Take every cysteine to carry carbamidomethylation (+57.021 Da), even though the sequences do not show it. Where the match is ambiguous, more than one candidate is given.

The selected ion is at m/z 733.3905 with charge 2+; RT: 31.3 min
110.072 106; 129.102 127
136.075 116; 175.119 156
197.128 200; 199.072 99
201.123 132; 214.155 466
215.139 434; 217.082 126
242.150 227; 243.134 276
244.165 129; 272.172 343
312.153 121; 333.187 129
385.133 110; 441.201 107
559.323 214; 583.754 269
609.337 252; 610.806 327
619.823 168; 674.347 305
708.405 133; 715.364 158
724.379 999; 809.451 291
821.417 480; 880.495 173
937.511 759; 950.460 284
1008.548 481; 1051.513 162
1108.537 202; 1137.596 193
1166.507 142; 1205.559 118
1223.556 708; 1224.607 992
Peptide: QLSEAGATVYITGR
Confidence: confident, 99%
Modified residues: none
Error: +6.3 ppm
Intensity explained: 59%
Bonds covered: 10 of 13
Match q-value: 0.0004
Precursor neutral mass: 1464.766 Da
Peptide ends: one end was not made by the enzyme
Marked peaks: y1 175.119, y3 333.187, y5 609.337, y6 708.405, y7 809.451, y8 880.495, y9 937.511, y10 1008.548, y11 1137.596, y12 1224.607, b2 242.150, b3-NH3 312.153, b4-NH3 441.201, a2 214.155, p-H2O++ 724.379, int(IT-H2O) 197.128, int(SE-H2O) 199.072, int(LS) 201.123, int(IT) 215.139, int(SE) 217.082, imm Y 136.075

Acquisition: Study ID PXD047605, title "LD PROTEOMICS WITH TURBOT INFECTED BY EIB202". Sampled organism(s): Scophthalmus maximus. The sample: material: liver lipid droplets; time: 48 hours post-injection; treatment: PBS injection (control). Proteins were subjected to digestion with trypsin. The mass spectrometer used was Q Exactive HF, with HCD as the fragmentation method.